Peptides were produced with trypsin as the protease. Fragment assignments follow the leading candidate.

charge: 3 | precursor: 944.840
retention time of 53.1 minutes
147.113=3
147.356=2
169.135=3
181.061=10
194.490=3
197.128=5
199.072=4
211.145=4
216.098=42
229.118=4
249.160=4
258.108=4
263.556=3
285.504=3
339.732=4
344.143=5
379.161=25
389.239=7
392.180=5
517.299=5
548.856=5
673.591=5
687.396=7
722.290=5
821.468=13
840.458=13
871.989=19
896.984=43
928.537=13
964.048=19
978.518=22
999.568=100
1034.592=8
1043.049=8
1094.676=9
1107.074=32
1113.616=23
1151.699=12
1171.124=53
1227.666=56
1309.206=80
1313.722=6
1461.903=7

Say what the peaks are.
* 147.113 = y1
* 389.239 = y3
* 517.299 = y4
* 687.396 = y6
* 1313.722 = y11
* 821.468 = y15++
* 871.989 = y16++
* 928.537 = y17++
* 964.048 = y18++
* 999.568 = y19++
* 1113.616 = y21++
* 1171.124 = y22++
* 1227.666 = y23++
* 1309.206 = y24++
* 216.098 = b2
* 379.161 = b3
* 722.290 = b6
* 199.072 = b2-NH3
* 229.118 = internal LD
* 344.143 = internal LDD
* 392.180 = internal YLD

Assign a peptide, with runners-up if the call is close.
SQYLDDIAALTGATVIREEVGLQLEK [0.99]

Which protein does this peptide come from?
Chaperonin 60 subunit beta 3, chloroplastic (CPN60B3, C0Z361), residues 336 to 361 (other genes whose proteins hold it: 3).

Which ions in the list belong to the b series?
b2, b3 and b6.